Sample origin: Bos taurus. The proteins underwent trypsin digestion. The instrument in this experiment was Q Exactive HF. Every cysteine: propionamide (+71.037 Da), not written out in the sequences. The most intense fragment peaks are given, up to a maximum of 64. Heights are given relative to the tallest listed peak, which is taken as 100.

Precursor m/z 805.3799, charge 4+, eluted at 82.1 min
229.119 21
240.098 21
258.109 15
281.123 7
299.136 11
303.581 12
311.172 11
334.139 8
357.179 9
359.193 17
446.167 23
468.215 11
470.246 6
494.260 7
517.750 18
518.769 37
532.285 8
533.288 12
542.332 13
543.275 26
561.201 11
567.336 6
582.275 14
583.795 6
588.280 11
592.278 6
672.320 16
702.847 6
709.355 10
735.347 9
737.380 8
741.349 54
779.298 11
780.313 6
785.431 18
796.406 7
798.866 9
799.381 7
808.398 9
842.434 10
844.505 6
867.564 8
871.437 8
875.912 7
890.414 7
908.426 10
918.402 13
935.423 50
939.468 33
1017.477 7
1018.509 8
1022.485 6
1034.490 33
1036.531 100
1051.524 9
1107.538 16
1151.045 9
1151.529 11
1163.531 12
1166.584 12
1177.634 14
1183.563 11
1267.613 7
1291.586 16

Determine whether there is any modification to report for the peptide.
Yes, the peptide has oxidation on M19.

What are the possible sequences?
NPVNYFAEVEQLAFDPSNM(+15.99)PPGIEPSPDK (secure)

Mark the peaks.
229.119 = int EV | 240.098 = int EQ-H2O | 258.109 = int EQ | 281.123 = int PSN-H2O | 299.136 = int PSN | 311.172 = b3 | 334.139 = int AFD | 357.179 = int VEQ | 359.193 = y3 | 446.167 = int PSNM(+15.99) | 470.246 = y9++ | 494.260 = int PPGIE | 518.769 = y10++ | 543.275 = y5 | 588.280 = b5 | 592.278 = y11++ | 672.320 = y6 | 709.355 = y14-CH4SO++ | 735.347 = b6 | 741.349 = y14++ | 798.866 = y15++ | 842.434 = y8 | 918.402 = b8-NH3 | 935.423 = b8 | 939.468 = y9 | 1017.477 = b9-NH3 | 1018.509 = y10-H2O | 1034.490 = b9 | 1036.531 = y10 | 1163.531 = b10 | 1183.563 = y11 | 1291.586 = b11

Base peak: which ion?
The m/z 1036.531 peak is y10, meaning the last 10 residues (PPGIEPSPDK), charge 1+.